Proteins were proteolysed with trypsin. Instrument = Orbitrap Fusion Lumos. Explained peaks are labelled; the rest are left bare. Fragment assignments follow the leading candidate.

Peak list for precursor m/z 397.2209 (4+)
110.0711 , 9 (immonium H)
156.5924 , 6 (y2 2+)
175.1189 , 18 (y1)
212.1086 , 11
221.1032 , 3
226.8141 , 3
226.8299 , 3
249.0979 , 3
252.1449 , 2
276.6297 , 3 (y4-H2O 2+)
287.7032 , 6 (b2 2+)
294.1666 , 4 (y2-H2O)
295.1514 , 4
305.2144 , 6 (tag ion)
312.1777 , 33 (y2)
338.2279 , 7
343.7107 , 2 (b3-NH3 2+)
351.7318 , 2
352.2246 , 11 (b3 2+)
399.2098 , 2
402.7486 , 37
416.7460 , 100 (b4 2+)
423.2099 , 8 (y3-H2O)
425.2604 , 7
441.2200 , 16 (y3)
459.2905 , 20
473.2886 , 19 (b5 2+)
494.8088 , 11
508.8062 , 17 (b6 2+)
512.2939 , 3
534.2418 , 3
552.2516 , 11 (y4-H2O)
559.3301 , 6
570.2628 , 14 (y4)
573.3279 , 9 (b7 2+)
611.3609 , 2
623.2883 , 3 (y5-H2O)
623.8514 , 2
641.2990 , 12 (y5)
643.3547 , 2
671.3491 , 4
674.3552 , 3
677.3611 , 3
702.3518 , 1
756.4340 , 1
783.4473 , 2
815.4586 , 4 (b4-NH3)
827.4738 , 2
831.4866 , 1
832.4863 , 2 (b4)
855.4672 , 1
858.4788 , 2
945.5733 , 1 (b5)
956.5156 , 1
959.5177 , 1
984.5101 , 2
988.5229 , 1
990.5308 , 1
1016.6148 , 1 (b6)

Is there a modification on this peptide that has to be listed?
Yes, namely a TMTpro tag on the N-terminus and deamidation on Q8.

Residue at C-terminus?
That is arginine (R).

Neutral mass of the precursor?
1584.854 Da, which is the difference m/z − 1.00728 multiplied by 4.

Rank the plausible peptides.
(+304.21)-LREEIAEQ(+0.98)HR (99%)

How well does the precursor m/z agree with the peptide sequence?
Referenced to the computed m/z of 397.2209, the error is 0.0 ppm.

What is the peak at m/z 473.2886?
The identity of the m/z 473.2886 peak is b5 2+: the first 5 residues (LREEI), charge 2+.

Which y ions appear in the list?
y1, y2, y3, y4 and y5.